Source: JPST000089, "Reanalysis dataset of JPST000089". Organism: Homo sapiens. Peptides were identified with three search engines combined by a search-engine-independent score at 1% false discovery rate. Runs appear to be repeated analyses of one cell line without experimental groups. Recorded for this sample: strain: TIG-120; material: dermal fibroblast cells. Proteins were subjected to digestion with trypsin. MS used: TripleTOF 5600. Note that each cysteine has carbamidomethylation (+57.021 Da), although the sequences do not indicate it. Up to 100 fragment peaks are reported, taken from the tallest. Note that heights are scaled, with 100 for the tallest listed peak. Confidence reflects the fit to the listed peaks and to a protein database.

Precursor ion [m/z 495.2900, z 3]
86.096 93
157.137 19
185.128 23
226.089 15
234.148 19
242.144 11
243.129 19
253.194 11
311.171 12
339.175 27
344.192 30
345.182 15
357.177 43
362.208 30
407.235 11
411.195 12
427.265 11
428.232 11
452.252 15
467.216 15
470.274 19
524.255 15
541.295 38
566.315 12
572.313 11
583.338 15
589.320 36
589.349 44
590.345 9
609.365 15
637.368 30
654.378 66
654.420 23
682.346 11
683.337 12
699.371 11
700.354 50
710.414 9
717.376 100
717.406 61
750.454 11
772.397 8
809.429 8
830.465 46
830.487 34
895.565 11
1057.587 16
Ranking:
- ALLENLLQNIQSK: secure, 99%
Modified residues: none
Organism: Homo sapiens
Stretches of unproven order: A1-L2, L3-E4, N9-I10, S12-K13
Labelled peaks: y(6) at 717.376, immonium L/I at 86.096, b(6) at 654.378, y(6)-NH3 at 700.354, y(7) at 830.465, int LEN at 357.177, b(5) at 541.295, y(5) at 589.320, b(6)-NH3 at 637.368, y(3)-H2O at 344.192, y(3) at 362.208, b(2) at 185.128, y(2) at 234.148, y(9) at 1057.587, y(3)-NH3 at 345.182, b(7)-NH3 at 750.454, y(5)-NH3 at 572.313, y(6)-H2O at 699.371